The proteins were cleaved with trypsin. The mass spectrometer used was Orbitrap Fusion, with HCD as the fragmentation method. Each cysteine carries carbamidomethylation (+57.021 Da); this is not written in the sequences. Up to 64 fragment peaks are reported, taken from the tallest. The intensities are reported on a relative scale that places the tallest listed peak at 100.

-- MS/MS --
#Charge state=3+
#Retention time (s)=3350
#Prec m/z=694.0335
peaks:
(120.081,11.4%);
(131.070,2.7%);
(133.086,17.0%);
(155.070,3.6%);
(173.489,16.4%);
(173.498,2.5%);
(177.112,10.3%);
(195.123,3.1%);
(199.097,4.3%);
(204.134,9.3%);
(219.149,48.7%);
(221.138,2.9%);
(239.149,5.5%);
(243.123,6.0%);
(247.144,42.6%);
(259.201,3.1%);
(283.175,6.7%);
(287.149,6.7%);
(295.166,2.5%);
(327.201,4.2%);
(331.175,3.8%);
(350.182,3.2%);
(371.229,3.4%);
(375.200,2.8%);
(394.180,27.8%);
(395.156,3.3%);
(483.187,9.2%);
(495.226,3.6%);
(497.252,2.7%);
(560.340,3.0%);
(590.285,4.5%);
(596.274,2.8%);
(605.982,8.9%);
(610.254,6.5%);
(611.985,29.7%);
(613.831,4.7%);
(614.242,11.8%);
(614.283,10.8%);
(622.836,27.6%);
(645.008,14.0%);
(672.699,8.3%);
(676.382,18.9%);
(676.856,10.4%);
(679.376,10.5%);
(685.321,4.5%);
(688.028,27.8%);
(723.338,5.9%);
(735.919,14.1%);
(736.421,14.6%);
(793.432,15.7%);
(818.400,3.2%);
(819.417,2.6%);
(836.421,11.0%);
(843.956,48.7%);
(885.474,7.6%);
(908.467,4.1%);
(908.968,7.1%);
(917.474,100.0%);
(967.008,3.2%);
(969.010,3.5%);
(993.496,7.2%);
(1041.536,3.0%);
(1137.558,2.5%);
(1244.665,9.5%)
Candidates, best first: {"FVM(ox)TDLLP(ox)GTWQVLKDGK": "60%", "FVM(ox)TDLLPGTW(ox)QVLKDGK": "5%", "none of these": "35%"}
Fragment matches for the leading candidate: 120.08 is immonium F | 204.13 is y2 | 219.15 is a2 | 247.14 is b2 | 394.18 is b3 | 495.23 is b4 | 560.34 is y5 | 610.25 is b5 | 611.99 is y16 3+ | 613.83 is y11-H2O 2+ | 622.84 is y11 2+ | 645.01 is y17 3+ | 672.70 is p-CH4SO 3+ | 679.38 is y12 2+ | 688.03 is p-H2O 3+ | 723.34 is b6 | 735.92 is y13 2+ | 736.42 is y13 2+ iso1 | 793.43 is y14 2+ | 836.42 is b7 | 843.96 is y15 2+ | 885.47 is y16-CH4SO 2+ | 908.47 is y16-H2O 2+ | 908.97 is y16-NH3 2+ | 917.47 is y16 2+ | 967.01 is y17 2+ | 1244.67 is y11